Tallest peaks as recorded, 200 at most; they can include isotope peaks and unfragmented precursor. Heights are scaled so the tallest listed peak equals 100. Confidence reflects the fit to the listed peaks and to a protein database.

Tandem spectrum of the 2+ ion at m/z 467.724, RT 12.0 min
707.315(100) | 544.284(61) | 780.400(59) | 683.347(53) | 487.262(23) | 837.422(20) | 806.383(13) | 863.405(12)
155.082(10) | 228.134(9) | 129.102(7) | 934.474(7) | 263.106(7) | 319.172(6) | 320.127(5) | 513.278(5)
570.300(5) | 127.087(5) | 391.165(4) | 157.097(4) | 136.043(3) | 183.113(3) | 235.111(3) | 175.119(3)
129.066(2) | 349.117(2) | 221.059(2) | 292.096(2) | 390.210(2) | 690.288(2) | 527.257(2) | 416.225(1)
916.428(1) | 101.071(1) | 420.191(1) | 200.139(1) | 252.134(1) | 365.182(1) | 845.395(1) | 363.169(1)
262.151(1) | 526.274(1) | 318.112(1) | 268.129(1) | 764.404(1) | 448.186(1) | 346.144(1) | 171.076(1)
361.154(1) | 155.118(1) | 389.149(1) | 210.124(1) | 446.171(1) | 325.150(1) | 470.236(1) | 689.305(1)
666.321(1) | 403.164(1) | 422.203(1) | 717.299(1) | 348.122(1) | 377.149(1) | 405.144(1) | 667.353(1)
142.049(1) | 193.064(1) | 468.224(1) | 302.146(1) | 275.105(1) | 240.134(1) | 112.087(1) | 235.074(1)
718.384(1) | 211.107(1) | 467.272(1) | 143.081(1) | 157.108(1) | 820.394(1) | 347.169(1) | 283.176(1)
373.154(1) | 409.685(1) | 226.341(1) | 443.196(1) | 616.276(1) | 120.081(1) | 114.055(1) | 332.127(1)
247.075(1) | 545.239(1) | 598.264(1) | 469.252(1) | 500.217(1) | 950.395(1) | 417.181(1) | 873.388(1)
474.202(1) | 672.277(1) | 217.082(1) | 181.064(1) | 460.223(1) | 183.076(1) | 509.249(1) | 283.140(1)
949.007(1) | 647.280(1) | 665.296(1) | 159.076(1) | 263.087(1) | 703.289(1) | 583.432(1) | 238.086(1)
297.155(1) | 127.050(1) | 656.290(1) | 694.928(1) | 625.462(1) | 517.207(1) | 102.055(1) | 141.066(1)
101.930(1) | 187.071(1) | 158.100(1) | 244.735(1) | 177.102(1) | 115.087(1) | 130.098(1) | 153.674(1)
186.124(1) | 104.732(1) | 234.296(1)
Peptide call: AGVM(diox)GPAGSR
Est. probability: 0.90
Modifications: dioxidation on M4; Molecular formula: C36H63N13O14S; Calculated monoisotopic mass: 933.4338 Da; Explained intensity: 61%; From protein: Collagen type I alpha 2 chain (COL1A2, A0A8C6E6G6)
Peak annotations: 101.071 [a2], 112.087 [Imm-R-17], 127.087 [GP-28 internal], 129.066 [b2], 129.102 [GV-28 internal], 155.082 [GP internal], 157.097 [GV internal], 157.108 [y1-18], 158.100 [GV internal iso1], 175.119 [y1], 193.064 [M(diox)G-28 internal], 200.139 [a3], 210.124 [b3-18], 221.059 [M(diox)G internal], 228.134 [b3], 235.111 [VM(diox)-28 internal], 262.151 [y2], 263.106 [VM(diox) internal], 283.140 [GPAG internal], 302.146 [y3-17], 318.112 [M(diox)GP internal], 319.172 [y3], 320.127 [GVM(diox) internal], 363.169 [a4], 373.154 [b4-18], 377.149 [GVM(diox)G internal], 389.149 [M(diox)GPA internal], 390.210 [y4], 391.165 [b4], 417.181 [VM(diox)GP internal], 420.191 [a5], 448.186 [b5], 470.236 [y5-17], 487.262 [y5], 526.274 [y6-18], 527.257 [y6-17], 544.284 [y6], 545.239 [b6], 598.264 [b7-18], 616.276 [b7], 689.305 [y7-18], 690.288 [y7-17], 707.315 [y7], 806.383 [y8], 845.395 [y9-18], 863.405 [y9]

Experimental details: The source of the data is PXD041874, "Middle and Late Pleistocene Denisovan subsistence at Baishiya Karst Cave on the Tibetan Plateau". Protein cleavage by trypsin. Instrument = Orbitrap Exploris 480.